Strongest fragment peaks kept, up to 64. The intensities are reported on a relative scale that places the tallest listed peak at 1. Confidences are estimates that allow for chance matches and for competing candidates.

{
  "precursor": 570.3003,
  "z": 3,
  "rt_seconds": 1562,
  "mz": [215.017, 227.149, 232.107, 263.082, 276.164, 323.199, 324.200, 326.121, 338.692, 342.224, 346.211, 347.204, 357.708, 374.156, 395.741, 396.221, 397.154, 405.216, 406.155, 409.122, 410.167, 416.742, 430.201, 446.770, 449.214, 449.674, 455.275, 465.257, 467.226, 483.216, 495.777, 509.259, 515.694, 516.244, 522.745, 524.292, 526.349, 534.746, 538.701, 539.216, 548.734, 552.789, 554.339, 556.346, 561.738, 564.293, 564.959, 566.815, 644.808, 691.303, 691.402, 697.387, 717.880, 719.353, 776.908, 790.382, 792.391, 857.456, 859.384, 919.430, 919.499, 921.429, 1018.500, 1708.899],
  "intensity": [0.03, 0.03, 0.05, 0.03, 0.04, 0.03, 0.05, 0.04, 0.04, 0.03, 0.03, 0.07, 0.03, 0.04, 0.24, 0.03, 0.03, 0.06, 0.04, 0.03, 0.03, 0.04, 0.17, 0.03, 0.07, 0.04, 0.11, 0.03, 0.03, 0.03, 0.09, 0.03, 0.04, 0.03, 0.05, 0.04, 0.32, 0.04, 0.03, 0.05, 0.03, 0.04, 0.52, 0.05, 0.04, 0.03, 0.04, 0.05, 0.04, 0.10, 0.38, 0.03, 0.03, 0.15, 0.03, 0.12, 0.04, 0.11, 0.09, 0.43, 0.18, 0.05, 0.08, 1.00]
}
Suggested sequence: RIANVHVEAWQETR
Match probability: 99%
PTMs: none
Calculated monoisotopic mass: 1707.8805 Da
Error: -0.8 ppm
Bonds covered: 9 of 13
Species: Caulobacter vibrioides
Peak labels: 276.164 -> y2 | 405.216 -> y3 | 719.353 -> y5 | 790.382 -> y6 | 919.430 -> y7 | 1018.500 -> y8 | 776.908 -> y13++ | 455.275 -> b4 | 554.339 -> b5 | 691.402 -> b6 | 395.741 -> b7++ | 919.499 -> b8 | 495.777 -> b9++ | 516.244 -> y4-NH3 | 324.200 -> b3-NH3 | 526.349 -> a5 | 564.293 -> precursor-H2O+++ | 1708.899 -> precursor

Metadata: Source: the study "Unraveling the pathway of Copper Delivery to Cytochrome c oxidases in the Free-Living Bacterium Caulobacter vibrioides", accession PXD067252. Organism: Caulobacter vibrioides NA1000. Digestion was done with trypsin. Acquisition instrument: timsTOF Pro.